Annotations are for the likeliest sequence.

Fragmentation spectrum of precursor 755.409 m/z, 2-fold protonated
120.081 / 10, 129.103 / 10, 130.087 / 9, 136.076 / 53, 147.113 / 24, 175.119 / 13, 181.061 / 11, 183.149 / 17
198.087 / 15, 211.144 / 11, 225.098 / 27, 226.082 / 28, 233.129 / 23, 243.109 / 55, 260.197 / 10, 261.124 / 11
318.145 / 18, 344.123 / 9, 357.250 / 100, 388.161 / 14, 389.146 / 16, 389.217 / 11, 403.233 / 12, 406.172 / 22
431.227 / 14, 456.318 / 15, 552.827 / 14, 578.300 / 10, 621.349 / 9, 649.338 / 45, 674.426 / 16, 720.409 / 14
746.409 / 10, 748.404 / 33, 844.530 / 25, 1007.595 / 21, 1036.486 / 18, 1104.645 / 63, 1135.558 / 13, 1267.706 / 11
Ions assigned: y1 at 147.11 | y2 at 260.20 | y3 at 357.25 | y4 at 456.32 | y6 at 674.43 | y8 at 844.53 | y9 at 1007.60 | y10 at 1104.65 | y10++ at 552.83 | y11 at 1267.71 | b2 at 243.11 | b3 at 406.17 | y1-H2O at 129.10 | y1-NH3 at 130.09 | b2-H2O at 225.10 | b2-NH3 at 226.08 | b3-H2O at 388.16 | b3-NH3 at 389.15 | b9-H2O at 1036.49 | b10-H2O at 1135.56 | p-H2O++ at 746.41 | internal-PL-CO at 183.15 | internal-PL at 211.14 | internal-YP-CO at 233.13 | internal-YP at 261.12 | internal-PYG at 318.15 | internal-GLFA at 389.22 | internal-PYGL at 431.23 | internal-PYGLF at 578.30 | internal-PYGLFA at 649.34 | F immonium at 120.08 | Y immonium at 136.08
Sequences that fit:
  QNYPYGLFAVPLK - high
PTMs: none
Elemental formula: C74H108N16O18
Calculated monoisotopic mass: 1508.8028 Da
Share of listed intensity explained: 87%
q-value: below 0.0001
Protein match: Phenylacetate-coenzyme A ligase (Moth_2278, Q2RG74)
Location: 70-82
Observed mass: 1508.803 Da
Residues the ladder does not order: Q1-N2, G6-L7, F8-A9

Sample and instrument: Source organism: Moorella thermoacetica ATCC 39073. The sample: strain: ATCC 39073. For digestion, trypsin was used. Run on Orbitrap Fusion Lumos, fragmented with HCD.